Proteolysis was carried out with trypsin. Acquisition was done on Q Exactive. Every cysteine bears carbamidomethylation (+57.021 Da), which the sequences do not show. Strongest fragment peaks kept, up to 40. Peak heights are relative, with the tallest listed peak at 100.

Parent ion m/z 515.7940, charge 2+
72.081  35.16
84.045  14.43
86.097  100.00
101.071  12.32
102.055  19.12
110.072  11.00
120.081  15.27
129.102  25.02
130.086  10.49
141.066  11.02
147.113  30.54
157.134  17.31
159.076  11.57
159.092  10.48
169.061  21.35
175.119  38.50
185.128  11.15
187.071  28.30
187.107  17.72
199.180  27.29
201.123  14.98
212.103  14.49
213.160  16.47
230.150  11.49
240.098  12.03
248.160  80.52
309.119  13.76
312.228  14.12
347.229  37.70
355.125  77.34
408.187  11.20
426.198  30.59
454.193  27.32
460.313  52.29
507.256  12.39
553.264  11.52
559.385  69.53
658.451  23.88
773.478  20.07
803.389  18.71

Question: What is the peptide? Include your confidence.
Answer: EGADVVLVTK, 0.99

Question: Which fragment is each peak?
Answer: [(72.08, "V immonium"), (84.05, "E-18 immonium"), (86.10, "L/I immonium"), (102.06, "a1"), (129.10, "y1-18"), (130.09, "y1-17"), (147.11, "y1"), (159.08, "a2"), (169.06, "b2-18"), (187.07, "b2"), (201.12, "internal VT"), (213.16, "internal VL"), (230.15, "y2-18"), (240.10, "b3-18"), (248.16, "y2"), (312.23, "internal VVL"), (347.23, "y3"), (355.13, "b4-18"), (454.19, "b5-18"), (460.31, "y4"), (553.26, "b6-18"), (559.39, "y5"), (658.45, "y6"), (773.48, "y7")]

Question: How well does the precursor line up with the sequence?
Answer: m/z calculated: 515.7926. Resulting error: +2.7 ppm.